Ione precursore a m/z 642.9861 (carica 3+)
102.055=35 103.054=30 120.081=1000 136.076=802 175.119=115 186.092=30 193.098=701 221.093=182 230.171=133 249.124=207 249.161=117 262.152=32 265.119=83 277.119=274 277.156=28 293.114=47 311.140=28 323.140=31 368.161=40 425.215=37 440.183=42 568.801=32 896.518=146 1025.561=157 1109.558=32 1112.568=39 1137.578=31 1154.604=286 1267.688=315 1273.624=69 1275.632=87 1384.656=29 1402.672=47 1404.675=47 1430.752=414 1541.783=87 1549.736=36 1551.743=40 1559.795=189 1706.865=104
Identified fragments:
- imm E, 102.055
- imm F, 120.081
- imm Y, 136.076
- y1, 175.119
- a2, 193.098
- b2, 221.093
- tag ion, 230.171
- FE-CO internal, 249.124
- YI-CO internal, 249.161
- y2, 262.152
- EY-CO internal, 265.119
- FE internal, 277.119
- YI internal, 277.156
- EY internal, 293.114
- YF internal, 311.140
- b3, 368.161
- y3, 425.215
- YFE internal, 440.183
- y7-H2O²⁺, 568.801
- y5, 896.518
- y6, 1025.561
- y7-NH3, 1137.578
- y7, 1154.604
- y8, 1267.688
- y9, 1430.752
- y10-H2O, 1541.783
- y10, 1559.795
- y11, 1706.865
Candidate: GYFEYIEENK[+229.1629]YSR, probability 0.99
Formula: C86[13C]4H128N19[15N]O27
Calculated monoisotopic mass: 1925.9362 Da
Mass error: +0.1 ppm
Bonds covered: 10 of 12
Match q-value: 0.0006
Protein's organism: Homo sapiens
Measured neutral mass: 1925.936 Da

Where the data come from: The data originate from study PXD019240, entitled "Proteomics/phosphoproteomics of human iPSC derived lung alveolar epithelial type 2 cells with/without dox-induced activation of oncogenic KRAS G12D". The sample was taken from Homo sapiens. Sample details: strain: iPSC line with NKX2-1 GFP and SFTPC tdTomato reporters; material: iPSC-derived alveolar epithelial type 2 cells; genotype: doxycycline-inducible KRAS G12D in AAVS1; extract: whole proteome; tmt mix: doxycycline vs vehicle. The proteins had been digested by trypsin. Tandem mass spectra were obtained on Q Exactive HF-X. The software merged each recognised isotope cluster into one peak at charge 1.